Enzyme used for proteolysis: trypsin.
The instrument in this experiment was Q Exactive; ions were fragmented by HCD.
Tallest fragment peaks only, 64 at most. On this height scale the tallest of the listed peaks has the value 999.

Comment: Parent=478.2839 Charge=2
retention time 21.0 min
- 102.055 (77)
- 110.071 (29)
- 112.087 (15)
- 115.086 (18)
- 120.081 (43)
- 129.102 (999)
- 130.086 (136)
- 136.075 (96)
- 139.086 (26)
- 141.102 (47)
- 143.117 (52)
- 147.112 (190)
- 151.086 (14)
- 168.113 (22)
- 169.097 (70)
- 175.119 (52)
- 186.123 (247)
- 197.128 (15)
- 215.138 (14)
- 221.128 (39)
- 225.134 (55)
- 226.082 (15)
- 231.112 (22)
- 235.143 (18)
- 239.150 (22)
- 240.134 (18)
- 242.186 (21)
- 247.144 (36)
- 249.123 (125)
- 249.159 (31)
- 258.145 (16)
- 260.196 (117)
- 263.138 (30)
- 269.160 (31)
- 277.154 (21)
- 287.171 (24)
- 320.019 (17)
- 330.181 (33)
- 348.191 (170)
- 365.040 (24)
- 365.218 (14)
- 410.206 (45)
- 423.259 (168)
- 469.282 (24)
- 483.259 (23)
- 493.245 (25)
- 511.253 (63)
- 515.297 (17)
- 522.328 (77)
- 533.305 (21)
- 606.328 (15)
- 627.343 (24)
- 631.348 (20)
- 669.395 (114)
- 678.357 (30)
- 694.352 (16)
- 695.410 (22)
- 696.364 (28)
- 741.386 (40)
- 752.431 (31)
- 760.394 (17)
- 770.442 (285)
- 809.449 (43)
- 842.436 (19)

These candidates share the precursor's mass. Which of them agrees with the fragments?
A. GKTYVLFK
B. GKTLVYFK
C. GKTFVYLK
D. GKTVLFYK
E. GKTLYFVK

Pick C, GKTFVYLK. Match counts for b and y ions: 6 for A, 6 for B, 11 for C, 6 for D and 6 for E.

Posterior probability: 99%
Fragment matches:
120.081 → imm F
129.102 → y1-H2O
130.086 → y1-NH3
136.075 → imm Y
147.112 → y1
168.113 → b2-H2O
169.097 → b2-NH3
186.123 → b2
221.128 → internal TF-CO
231.112 → internal TF-H2O
235.143 → internal VY-CO
242.186 → y2-H2O
247.144 → internal FV
249.123 → internal TF
249.159 → internal YL-CO
260.196 → y2
263.138 → internal VY
269.160 → b3-H2O
277.154 → internal YL
287.171 → b3
330.181 → internal TFV-H2O
348.191 → internal TFV
410.206 → internal FVY
423.259 → y3
469.282 → p-H2O 2+
511.253 → internal TFVY
515.297 → b5-H2O
522.328 → y4
533.305 → b5
669.395 → y5
678.357 → b6-H2O
696.364 → b6
752.431 → y6-H2O
770.442 → y6
809.449 → b7